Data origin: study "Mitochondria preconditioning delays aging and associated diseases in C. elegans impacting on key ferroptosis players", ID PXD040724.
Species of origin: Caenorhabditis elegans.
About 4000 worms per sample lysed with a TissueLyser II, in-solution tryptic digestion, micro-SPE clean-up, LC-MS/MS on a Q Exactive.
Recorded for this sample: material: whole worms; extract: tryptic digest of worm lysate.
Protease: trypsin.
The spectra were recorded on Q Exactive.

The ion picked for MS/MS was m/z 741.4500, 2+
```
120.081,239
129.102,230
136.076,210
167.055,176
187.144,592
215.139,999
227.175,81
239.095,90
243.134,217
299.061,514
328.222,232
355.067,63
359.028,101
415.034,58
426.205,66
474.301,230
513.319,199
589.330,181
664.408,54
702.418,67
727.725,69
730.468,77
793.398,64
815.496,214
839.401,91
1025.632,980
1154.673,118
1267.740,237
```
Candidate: TLLEPLLLDSVIR
Match confidence: 0.99
Calculated monoisotopic mass: 1480.8865 Da
Error: -0.7 ppm
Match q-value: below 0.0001
Organism: Caenorhabditis elegans
Observed mass: 1480.885 Da
Residues the ladder does not order: T1-L2, P5-L6, S10-R13
Matched peaks:
- 215.139: b2
- 1025.632: y9
- 187.144: a2
- 328.222: b3
- 474.301: y4
- 243.134: LE internal
- 815.496: y7
- 513.319: y9 2+
- 589.330: y5
- 1154.673: y10
- 227.175: LL internal
- 702.418: y6